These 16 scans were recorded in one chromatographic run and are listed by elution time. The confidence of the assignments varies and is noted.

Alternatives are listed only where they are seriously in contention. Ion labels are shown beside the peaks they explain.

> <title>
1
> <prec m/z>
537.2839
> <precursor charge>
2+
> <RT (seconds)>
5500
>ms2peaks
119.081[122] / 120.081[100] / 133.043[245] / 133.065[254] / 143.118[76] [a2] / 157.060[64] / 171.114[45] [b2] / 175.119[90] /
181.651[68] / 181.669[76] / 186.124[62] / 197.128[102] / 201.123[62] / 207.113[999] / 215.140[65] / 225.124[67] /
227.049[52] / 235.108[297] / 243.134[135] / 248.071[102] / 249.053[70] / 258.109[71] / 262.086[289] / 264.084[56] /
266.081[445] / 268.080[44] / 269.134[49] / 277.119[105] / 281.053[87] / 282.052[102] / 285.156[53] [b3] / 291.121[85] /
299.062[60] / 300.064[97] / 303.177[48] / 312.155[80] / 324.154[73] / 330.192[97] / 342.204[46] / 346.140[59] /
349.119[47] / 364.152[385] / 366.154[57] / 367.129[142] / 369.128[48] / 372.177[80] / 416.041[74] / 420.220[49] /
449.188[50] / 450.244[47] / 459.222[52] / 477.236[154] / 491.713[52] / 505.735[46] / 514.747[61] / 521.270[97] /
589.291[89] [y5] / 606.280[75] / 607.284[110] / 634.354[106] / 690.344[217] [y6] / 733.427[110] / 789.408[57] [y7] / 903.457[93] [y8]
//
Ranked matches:
1) VANVTVDREA (probable)
Precursor mass error: +1.8 ppm
Bonds covered: 4 of 9
Probably mixed in: SFEIEVTC(+57.02)S, charge 2, m/z 536.24; its peaks: 235.108 b2 | 266.081 y2 | 364.152 b3 | 367.129 y3 | 477.236 b4 | 606.280 b5

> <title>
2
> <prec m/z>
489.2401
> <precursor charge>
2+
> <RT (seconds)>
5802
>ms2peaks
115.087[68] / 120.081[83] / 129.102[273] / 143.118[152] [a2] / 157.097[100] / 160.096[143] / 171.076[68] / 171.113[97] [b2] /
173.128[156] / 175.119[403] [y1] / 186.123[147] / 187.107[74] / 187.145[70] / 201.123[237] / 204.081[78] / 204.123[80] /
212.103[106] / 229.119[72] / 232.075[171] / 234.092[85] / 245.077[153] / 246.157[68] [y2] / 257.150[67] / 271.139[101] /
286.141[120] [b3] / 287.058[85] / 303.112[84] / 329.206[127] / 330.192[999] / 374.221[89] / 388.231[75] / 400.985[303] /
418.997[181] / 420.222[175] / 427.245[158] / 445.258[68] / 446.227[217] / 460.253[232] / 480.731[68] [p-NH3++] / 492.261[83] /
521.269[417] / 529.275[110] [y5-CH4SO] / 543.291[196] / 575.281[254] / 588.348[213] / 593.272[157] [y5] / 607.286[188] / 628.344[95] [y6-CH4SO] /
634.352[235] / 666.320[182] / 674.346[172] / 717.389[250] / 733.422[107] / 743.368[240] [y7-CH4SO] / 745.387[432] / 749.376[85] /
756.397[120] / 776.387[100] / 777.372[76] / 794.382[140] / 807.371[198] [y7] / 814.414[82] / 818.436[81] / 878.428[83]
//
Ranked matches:
1) VADVM(+15.99)AEAR (probable)
Precursor mass error: +0.9 ppm
Bonds covered: 5 of 8
Probably mixed in: AC(+57.02)AVDIGDR, charge 2, m/z 488.73; its peaks: 232.075 b2 | 303.112 b3 | 460.253 y4 | 575.281 y5 | 674.346 y6 | 745.387 y7

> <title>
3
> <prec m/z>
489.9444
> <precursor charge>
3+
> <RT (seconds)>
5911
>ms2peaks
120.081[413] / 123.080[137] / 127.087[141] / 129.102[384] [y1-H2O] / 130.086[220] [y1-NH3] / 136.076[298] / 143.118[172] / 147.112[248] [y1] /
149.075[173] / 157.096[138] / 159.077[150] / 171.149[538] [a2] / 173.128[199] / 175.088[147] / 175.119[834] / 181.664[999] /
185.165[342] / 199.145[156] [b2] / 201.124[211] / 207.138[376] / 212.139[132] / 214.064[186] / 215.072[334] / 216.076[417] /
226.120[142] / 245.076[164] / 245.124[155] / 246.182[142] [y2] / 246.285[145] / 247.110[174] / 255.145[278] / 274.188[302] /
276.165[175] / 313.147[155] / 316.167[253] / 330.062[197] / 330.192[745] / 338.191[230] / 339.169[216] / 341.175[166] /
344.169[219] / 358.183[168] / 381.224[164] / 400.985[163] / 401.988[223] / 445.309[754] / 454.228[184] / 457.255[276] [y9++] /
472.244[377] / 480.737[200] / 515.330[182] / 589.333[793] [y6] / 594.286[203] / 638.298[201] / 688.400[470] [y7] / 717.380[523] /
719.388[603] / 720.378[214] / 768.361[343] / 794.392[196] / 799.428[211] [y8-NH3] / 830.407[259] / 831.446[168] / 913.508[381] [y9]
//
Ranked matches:
1) VVPGTTPQVGQGTVK (probable)
Precursor mass error: +1.4 ppm
Bonds covered: 6 of 14

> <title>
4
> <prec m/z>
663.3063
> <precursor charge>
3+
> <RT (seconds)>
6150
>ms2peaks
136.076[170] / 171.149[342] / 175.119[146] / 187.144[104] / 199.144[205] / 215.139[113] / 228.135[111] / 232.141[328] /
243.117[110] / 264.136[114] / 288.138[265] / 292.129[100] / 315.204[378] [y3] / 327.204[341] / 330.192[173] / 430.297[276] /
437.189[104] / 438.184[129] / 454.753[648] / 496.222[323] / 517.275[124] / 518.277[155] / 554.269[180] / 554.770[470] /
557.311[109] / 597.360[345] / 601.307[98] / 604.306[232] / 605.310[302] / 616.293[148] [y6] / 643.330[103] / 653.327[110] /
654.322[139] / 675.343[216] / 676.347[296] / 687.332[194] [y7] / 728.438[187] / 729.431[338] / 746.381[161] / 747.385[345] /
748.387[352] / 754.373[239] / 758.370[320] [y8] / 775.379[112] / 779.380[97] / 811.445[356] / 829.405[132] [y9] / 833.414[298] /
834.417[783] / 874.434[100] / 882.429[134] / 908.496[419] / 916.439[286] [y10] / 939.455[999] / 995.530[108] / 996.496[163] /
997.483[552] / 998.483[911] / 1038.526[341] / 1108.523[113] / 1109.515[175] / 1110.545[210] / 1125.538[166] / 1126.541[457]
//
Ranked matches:
1) LANDAMDAAAQSAAADADPAK (probable)
Precursor mass error: +0.9 ppm
Bonds covered: 6 of 20
Probably mixed in: VVQYSAASGLDGR, charge 2, m/z 661.84; its peaks: 175.119 y1 | 199.144 b2 | 232.141 y2 | 327.204 b3 | 517.275 y5 | 604.306 y6 | 675.343 y7 | 746.381 y8 | 833.414 y9

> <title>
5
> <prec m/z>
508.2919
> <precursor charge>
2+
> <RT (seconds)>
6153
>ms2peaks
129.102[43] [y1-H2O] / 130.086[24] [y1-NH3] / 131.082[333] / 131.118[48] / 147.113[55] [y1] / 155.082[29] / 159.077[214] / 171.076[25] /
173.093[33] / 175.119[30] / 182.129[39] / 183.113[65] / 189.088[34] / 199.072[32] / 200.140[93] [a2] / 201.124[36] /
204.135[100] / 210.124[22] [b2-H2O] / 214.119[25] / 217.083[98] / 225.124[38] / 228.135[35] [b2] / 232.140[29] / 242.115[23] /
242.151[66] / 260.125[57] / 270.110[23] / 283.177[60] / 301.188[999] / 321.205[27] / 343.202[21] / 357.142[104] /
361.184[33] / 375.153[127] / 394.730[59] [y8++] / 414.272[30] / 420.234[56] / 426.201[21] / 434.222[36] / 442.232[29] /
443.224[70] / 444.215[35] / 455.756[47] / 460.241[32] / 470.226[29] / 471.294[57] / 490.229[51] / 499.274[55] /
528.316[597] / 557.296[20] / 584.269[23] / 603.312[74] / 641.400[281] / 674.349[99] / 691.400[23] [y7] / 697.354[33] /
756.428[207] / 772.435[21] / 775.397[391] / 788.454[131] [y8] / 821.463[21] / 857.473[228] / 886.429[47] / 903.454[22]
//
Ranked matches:
1) QVPSSVSAIK (probable)
Precursor mass error: -1.7 ppm
Bonds covered: 3 of 9
Probably mixed in: SATDIGGLPGK, charge 2, m/z 508.27; its peaks: 159.077 b2 | 204.135 y2 | 260.125 b3 | 301.188 y3 | 375.153 b4 | 414.272 y4 | 471.294 y5 | 528.316 y6 | 641.400 y7 | 756.428 y8 | 857.473 y9

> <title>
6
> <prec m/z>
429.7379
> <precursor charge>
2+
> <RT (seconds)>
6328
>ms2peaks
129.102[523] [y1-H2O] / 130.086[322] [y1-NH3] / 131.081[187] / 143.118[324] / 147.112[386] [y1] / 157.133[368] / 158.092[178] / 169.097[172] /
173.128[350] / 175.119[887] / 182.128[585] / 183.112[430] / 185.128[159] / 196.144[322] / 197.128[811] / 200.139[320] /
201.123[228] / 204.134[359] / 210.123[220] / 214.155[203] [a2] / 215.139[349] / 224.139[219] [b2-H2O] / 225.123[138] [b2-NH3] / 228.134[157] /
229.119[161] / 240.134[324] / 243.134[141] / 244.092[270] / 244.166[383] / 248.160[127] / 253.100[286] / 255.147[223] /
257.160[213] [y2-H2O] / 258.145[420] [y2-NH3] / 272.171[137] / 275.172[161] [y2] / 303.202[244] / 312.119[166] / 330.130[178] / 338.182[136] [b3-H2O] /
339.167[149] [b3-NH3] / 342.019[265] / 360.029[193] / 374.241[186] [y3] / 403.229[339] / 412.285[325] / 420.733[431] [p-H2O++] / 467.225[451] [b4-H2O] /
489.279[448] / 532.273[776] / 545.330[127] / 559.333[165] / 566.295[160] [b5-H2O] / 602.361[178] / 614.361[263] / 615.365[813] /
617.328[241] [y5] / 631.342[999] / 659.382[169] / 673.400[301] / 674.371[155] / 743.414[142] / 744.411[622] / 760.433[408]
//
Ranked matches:
1) QLNEVQK (likely)
2) QVVELDR (unlikely)
Another sequence also explains some of the peaks.
Probably mixed in: VSALTAAAR, charge 2, m/z 430.25; its peaks: 175.119 y1 | 489.279 y5 | 602.361 y6 | 673.400 y7 | 760.433 y8

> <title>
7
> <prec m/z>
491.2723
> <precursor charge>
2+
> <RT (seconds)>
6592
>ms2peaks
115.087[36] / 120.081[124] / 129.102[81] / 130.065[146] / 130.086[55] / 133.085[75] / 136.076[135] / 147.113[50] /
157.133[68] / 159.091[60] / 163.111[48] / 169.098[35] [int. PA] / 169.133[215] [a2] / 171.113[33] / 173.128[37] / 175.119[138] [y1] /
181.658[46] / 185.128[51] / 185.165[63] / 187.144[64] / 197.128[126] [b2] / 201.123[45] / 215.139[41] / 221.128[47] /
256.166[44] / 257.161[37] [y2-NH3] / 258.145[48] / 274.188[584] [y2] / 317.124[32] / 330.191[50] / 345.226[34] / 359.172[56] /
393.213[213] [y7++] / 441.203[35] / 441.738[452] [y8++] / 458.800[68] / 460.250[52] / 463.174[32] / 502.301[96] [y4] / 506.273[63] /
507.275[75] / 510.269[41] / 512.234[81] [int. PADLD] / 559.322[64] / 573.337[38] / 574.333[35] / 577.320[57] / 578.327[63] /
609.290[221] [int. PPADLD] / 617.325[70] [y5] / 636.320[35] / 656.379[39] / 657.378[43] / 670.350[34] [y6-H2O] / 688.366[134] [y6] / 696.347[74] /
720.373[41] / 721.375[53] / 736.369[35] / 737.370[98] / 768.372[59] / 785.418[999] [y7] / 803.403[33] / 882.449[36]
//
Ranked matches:
1) VPPADLDVR (confident)
Precursor mass error: +1.0 ppm
Bonds covered: 7 of 8

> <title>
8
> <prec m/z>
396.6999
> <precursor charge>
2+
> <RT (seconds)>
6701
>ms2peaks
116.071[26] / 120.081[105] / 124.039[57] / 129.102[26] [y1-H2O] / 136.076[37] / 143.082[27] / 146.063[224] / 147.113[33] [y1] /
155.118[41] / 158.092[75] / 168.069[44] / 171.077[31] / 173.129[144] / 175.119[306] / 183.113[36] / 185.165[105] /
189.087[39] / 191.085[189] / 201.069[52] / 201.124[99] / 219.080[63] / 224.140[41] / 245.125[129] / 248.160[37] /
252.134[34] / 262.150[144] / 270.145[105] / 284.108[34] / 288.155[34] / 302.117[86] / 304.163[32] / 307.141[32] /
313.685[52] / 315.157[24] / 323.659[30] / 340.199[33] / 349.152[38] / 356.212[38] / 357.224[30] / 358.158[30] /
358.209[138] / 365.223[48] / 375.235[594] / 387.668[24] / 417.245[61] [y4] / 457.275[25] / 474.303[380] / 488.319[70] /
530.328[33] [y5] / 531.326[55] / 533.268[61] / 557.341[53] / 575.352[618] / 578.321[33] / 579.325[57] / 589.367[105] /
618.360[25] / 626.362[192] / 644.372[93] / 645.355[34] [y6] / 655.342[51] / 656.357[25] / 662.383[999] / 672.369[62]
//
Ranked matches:
1) M(+15.99)DLVNGK (probable)
Precursor mass error: +0.6 ppm
Bonds covered: 4 of 6

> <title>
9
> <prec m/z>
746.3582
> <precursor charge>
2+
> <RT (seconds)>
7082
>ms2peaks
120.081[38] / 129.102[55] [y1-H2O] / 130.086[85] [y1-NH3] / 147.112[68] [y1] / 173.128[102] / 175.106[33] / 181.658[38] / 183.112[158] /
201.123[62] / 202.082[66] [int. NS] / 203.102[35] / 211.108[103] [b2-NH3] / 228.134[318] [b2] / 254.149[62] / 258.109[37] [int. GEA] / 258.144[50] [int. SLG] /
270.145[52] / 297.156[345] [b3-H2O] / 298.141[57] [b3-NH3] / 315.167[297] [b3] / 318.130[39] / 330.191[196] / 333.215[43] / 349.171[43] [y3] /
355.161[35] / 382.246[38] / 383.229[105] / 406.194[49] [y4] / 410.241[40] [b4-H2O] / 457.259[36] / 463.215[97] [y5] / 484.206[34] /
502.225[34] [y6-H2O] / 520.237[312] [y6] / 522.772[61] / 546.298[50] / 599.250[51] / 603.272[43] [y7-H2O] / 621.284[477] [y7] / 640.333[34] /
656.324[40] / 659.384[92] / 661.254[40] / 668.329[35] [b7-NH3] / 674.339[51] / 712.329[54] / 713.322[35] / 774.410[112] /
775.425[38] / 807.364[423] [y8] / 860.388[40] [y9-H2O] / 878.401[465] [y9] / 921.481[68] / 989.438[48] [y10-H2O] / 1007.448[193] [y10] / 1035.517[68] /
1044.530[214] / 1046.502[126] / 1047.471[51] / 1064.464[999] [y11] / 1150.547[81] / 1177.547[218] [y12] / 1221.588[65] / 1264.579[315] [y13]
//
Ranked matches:
1) LNSLGEAWTGGGSDK (confident)
Precursor mass error: +1.1 ppm
Bonds covered: 12 of 14
Probably mixed in: LSAADNFDIQVGSR, charge 2, m/z 746.88; its peaks: 201.123 b2 | 546.298 y5 | 659.384 y6 | 774.410 y7 | 921.481 y8 | 1035.517 y9 | 1150.547 y10 | 1221.588 y11

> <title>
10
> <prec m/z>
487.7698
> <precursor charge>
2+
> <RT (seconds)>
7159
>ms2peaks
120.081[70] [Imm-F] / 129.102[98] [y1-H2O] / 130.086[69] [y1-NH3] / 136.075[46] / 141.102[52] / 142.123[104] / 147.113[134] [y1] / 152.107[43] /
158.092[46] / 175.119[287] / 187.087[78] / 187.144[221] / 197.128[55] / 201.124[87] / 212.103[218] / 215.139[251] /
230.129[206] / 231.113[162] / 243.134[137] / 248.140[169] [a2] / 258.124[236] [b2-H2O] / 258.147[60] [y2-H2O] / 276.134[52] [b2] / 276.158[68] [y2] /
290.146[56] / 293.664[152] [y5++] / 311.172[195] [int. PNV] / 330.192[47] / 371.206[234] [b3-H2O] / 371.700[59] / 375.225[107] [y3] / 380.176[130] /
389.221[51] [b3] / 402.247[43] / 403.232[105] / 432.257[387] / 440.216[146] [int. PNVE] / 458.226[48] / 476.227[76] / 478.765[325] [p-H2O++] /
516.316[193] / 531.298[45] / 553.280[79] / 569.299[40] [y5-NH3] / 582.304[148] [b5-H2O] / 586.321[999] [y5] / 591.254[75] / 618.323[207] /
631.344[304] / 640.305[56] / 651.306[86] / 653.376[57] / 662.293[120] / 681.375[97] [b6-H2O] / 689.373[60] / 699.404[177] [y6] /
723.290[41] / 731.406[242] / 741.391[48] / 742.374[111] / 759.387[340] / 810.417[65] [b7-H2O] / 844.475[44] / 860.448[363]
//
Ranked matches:
1) QFIPNVEK (confident)
Precursor mass error: +1.8 ppm
Bonds covered: 5 of 7
Probably mixed in: ITQDLLDR, charge 2, m/z 487.27; its peaks: 175.119 y1 | 215.139 b2 | 290.146 y2 | 403.232 y3 | 458.226 b4 | 516.316 y4 | 631.344 y5 | 860.448 y7

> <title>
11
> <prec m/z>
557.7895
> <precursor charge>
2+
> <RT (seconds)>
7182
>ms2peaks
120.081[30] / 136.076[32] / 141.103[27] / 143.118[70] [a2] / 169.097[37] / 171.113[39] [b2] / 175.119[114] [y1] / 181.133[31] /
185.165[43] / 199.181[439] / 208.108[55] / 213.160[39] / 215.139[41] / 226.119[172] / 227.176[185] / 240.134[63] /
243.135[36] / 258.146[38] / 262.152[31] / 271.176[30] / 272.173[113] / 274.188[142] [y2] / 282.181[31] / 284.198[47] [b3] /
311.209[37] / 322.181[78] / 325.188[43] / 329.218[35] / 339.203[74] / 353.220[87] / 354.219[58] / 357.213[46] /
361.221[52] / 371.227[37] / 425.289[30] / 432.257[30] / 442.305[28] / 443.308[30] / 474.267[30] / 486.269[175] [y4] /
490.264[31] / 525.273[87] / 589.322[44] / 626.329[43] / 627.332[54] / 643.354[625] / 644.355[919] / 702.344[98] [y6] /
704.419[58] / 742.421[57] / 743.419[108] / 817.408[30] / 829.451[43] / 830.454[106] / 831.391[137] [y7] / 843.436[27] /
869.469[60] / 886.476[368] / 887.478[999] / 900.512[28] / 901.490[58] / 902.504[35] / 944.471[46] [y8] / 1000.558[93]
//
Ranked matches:
1) GLIETDPDVR (probable)
Precursor mass error: -1.9 ppm
Bonds covered: 6 of 9
Probably mixed in: LLGSVPANVSR, charge 2, m/z 556.83; its peaks: 227.176 b2 | 262.152 y2 | 361.221 y3 | 371.227 b4 | 643.354 y6 | 742.421 y7 | 829.451 y8 | 886.476 y9

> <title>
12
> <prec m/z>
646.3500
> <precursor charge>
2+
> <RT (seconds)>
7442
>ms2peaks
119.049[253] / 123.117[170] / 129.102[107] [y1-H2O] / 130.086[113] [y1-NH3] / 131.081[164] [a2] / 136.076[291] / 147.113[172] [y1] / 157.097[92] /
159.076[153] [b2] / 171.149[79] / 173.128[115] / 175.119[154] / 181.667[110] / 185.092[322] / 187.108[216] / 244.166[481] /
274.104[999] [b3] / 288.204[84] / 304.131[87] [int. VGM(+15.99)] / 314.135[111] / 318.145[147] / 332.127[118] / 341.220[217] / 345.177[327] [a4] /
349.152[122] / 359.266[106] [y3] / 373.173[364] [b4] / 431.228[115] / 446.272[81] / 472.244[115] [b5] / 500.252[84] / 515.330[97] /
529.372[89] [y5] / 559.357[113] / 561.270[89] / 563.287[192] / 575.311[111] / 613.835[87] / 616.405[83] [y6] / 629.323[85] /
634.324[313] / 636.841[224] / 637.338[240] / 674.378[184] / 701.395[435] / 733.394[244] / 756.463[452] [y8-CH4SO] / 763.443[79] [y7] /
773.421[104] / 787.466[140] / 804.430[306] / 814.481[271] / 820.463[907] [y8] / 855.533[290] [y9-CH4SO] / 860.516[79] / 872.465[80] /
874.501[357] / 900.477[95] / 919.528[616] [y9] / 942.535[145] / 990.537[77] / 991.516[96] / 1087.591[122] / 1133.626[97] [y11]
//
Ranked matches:
1) SADVVGM(+15.99)SGLLVK (confident)
Precursor mass error: +0.1 ppm
Bonds covered: 9 of 12
Probably mixed in: TTEPGYLSPSVAVATSMPK, charge 3, m/z 646.00; its peaks: 244.166 y2 | 563.287 y5 | 634.324 y6 | 733.394 y7 | 804.430 y8 | 990.537 y10 | 1087.591 y11

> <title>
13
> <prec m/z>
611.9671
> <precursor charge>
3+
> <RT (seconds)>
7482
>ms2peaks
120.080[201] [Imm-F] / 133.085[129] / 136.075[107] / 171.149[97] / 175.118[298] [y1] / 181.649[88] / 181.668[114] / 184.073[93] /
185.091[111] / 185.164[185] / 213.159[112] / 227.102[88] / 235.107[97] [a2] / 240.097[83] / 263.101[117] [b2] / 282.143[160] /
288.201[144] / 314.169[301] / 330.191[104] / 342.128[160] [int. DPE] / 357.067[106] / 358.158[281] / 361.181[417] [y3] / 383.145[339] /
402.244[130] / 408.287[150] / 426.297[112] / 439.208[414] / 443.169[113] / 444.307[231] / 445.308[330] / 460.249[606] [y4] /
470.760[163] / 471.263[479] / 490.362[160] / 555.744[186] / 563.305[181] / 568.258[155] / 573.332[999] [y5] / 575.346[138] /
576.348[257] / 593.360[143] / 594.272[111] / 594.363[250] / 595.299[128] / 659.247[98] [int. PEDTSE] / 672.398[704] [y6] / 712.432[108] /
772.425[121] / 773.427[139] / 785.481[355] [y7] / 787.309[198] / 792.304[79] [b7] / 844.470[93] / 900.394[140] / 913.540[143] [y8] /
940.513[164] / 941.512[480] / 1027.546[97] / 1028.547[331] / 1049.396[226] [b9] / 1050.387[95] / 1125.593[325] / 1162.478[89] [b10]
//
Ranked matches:
1) FDPEDTSEQLVIVGER (confident)
Precursor mass error: +0.1 ppm
Bonds covered: 9 of 15

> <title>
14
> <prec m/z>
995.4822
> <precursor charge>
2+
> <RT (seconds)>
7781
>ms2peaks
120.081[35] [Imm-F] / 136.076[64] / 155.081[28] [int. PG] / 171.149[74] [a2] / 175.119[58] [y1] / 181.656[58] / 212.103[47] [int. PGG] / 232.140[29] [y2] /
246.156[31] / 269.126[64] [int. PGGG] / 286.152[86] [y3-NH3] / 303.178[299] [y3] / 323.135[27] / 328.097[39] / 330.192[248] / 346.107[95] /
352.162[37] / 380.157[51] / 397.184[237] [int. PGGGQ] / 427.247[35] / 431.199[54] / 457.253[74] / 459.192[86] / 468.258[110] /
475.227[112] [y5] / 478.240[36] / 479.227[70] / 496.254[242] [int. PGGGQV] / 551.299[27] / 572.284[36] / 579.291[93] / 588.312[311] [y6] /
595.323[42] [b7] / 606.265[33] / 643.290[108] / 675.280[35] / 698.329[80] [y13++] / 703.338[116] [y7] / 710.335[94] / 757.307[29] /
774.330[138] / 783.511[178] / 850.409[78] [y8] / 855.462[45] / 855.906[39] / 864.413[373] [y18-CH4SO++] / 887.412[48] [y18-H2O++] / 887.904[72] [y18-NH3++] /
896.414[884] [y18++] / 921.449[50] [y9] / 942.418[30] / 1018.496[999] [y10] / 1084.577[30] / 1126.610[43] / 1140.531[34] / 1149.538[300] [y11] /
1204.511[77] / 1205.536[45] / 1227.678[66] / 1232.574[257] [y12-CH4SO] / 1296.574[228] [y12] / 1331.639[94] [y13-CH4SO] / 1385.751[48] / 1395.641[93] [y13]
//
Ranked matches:
1) VVPGGGQVM(+15.99)MPAFDIGDAGR (confident)
Precursor mass error: +2.5 ppm
Bonds covered: 13 of 19

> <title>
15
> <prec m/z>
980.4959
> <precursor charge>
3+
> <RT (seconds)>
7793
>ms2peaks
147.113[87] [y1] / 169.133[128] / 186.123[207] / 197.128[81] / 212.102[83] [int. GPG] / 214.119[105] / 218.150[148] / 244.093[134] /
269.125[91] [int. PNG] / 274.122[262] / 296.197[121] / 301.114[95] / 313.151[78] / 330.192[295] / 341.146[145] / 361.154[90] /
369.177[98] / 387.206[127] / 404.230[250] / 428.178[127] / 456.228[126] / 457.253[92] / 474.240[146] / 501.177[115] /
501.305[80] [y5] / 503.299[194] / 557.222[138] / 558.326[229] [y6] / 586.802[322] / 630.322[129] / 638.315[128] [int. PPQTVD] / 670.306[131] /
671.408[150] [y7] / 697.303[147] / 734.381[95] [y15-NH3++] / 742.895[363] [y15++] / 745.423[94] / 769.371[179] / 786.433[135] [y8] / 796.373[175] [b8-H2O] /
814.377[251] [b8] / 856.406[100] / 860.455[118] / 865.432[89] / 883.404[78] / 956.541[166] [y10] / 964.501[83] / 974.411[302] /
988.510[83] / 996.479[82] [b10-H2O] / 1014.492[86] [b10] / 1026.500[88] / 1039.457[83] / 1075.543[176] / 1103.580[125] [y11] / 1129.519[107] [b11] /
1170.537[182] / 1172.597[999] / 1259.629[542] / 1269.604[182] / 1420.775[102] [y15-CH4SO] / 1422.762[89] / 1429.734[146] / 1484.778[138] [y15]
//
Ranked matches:
1) FAADSPPQTVDVGAVPNGLM(+15.99)GLDIGPGSIK (probable)
Precursor mass error: -3.0 ppm
Bonds covered: 11 of 29
Probably mixed in: IC(+57.02)LSPDQC(+57.02)PVVNEGLSPSQDEIVWAK, charge 3, m/z 981.14; its peaks: 218.150 y2 | 274.122 b2 | 387.206 b3 | 404.230 y3 | 474.240 b4 | 503.299 y4 | 745.423 y6 | 860.455 y7 | 974.411 b8 | 988.510 y8 | 1075.543 y9 | 1170.537 b10 | 1172.597 y10 | 1259.629 y11 | 1269.604 b11 | 1429.734 y13

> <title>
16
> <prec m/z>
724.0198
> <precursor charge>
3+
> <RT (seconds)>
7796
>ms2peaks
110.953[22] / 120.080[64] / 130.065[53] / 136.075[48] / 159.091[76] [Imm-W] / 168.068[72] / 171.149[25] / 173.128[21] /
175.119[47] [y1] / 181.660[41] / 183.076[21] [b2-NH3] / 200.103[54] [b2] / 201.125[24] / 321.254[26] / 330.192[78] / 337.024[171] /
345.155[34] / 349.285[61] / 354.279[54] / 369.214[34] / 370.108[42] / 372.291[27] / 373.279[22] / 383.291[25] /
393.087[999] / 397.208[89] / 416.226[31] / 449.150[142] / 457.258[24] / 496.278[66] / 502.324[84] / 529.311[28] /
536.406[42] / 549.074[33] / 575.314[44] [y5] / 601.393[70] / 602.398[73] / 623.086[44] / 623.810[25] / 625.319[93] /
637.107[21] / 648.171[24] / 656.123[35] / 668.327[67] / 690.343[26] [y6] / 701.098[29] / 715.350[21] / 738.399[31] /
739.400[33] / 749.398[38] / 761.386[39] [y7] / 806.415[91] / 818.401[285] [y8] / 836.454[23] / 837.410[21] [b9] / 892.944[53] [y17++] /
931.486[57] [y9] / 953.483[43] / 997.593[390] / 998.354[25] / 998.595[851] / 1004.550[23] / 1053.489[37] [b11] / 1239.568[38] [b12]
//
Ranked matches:
1) AQADPPGTVTDWIGADSLAER (probable)
Precursor mass error: +1.7 ppm
Bonds covered: 10 of 20

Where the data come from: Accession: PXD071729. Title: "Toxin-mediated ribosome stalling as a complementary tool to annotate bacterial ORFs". The sample derives from Mycobacterium tuberculosis H37Rv. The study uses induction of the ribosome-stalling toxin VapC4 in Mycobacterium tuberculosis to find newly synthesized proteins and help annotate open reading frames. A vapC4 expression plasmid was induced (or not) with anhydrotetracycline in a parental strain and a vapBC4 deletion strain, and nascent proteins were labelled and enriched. The proteins were cleaved with trypsin. Measured on Orbitrap Eclipse.